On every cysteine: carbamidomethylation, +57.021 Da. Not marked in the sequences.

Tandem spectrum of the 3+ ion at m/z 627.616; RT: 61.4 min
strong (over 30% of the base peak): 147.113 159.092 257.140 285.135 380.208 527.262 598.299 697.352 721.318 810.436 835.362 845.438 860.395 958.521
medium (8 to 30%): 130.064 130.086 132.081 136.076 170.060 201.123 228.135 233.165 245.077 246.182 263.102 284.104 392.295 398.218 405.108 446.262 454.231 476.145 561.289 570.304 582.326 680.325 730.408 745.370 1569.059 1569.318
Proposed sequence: HFLEAFDWNCDEAVK - 99%
PTMs: only the fixed ones
Molecular formula: C85H117N21O26S
Monoisotopic mass: 1879.8199 Da
Explained intensity: 62%
Bonds covered: 12 of 14
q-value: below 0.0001
Fragment matches:
y1-NH3+: 130.086
y1+: 147.113
imm(W): 159.092
internal DE: 245.077
y2+: 246.182
a2+: 257.140
internal FD: 263.102
b2+: 285.135
b3-H2O+: 380.208
b3+: 398.218
internal CDE: 405.108
y4+: 446.262
internal CDEA: 476.145
b4+: 527.262
y5+: 561.289
a5+: 570.304
b5+: 598.299
y6+: 721.318
b6+: 745.370
y7+: 835.362
b7+: 860.395
Likely co-fragmented peptide: DLKPENILLDENLNIK [z=3] - b6+ 697.352, y6+ 730.408, b7+ 810.436, y7+ 845.438, y8+ 958.521

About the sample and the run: This sample is of Schistosoma mansoni origin. The sample: material: esophageal fragment; time: adult, 45 days after mouse infection. Proteins were proteolysed with trypsin.